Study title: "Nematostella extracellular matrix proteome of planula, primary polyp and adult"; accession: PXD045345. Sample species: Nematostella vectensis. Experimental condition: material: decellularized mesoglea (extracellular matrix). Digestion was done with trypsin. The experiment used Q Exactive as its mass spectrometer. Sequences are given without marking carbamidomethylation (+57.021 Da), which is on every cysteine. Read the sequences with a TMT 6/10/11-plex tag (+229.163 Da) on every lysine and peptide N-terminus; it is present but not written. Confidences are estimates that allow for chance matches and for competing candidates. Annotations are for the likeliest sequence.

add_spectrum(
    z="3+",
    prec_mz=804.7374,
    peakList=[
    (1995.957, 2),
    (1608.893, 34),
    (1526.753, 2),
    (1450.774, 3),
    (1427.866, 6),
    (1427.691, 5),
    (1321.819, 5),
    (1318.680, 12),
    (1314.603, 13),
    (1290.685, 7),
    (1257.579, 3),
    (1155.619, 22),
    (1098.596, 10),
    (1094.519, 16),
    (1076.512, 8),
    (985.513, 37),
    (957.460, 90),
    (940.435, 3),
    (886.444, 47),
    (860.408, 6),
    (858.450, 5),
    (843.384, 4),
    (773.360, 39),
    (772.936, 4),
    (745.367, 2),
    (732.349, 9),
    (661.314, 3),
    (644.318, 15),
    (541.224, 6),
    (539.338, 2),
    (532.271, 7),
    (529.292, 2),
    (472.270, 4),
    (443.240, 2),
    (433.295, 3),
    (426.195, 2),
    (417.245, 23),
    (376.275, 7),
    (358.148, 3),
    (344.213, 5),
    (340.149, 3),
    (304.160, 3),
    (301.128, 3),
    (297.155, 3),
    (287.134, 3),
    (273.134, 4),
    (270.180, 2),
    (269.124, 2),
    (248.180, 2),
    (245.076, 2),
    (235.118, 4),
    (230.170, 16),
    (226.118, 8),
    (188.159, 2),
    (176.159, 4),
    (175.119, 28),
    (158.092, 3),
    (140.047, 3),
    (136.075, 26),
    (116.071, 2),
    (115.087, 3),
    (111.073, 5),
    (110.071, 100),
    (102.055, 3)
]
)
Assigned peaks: Imm-E (102.055), Imm-H (110.071), Imm-H M+1 (111.073), Imm-Y (136.075), y1-NH3 (158.092), y1 (175.119), int(PQ) (226.118), intact tag (230.170), int(HP) (235.118), int(DE) (245.076), int(VLG) (270.180), int(YH-CO) (273.134), y2-NH3 (287.134), int(PQA) (297.155), int(YH) (301.128), y2 (304.160), b1 (344.213), int(GYH) (358.148), y3 (417.245), int(PQAE) (426.195), b2 (472.270), b3 (529.292), y4 (532.271), int(PQAED) (541.224), b4 (644.318), y5 (661.314), y6 (732.349), a5 (745.367), b5 (773.360), y7-NH3 (843.384), a6 (858.450), y7 (860.408), b6 (886.444), y8-NH3 (940.435), y8 (957.460), b7 (985.513), y9-H2O (1076.512), y9 (1094.519), b8 (1098.596), b9 (1155.619), y10 (1257.579), a10 (1290.685), y11 (1314.603), b10 (1318.680), y12 (1427.691), y13 (1526.753), b16 (1995.957)
Top candidate: NQGDELVLGYHPQAEDIER (99%)
Modified residues: only the fixed ones | Elemental formula: C101[13C]4H163N28[15N]O36 | Calculated monoisotopic mass: 2411.1920 Da | Neutral mass: 2411.190 Da | Termini: one end was not made by the enzyme